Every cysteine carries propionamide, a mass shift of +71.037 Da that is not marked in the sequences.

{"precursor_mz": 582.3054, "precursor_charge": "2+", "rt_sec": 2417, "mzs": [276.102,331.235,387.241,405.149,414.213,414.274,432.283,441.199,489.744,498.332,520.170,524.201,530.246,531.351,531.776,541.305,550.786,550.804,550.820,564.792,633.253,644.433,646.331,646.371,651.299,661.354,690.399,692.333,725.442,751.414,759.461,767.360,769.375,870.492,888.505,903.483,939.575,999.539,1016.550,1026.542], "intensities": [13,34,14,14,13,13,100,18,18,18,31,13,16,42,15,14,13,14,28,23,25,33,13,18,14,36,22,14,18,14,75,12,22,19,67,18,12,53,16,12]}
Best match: M[+15.9949]QEDLVTLAK (confident)
Modified residues: oxidation on M1
Formula: C49H86N12O18S
Calculated monoisotopic mass: 1162.5904 Da
Share of listed intensity explained: 55%
Cleavages seen: 6 of 9
Source protein: Voltage-dependent calcium channel subunit alpha-2/delta-1 (CACNA2D1, P54289)
Protein positions: 40-49
Organism: Homo sapiens
Observed mass: 1162.596 Da
Peak labels:
276.102	b2
331.235	y3
405.149	b3
414.274	y4-H2O
432.283	y4
520.170	b4
531.351	y5
633.253	b5
644.433	y6
759.461	y7
769.375	b7-CH4SO
870.492	y8-H2O
888.505	y8
999.539	y9-NH3

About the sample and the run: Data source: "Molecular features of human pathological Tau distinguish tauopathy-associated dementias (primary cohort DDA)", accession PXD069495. This sample is of Homo sapiens origin. Sample details: material: cerebral cortex; clinical group: chronic traumatic encephalopathy; extract: sarkosyl-insoluble fraction. The proteins underwent trypsin digestion. Measured on timsTOF Pro.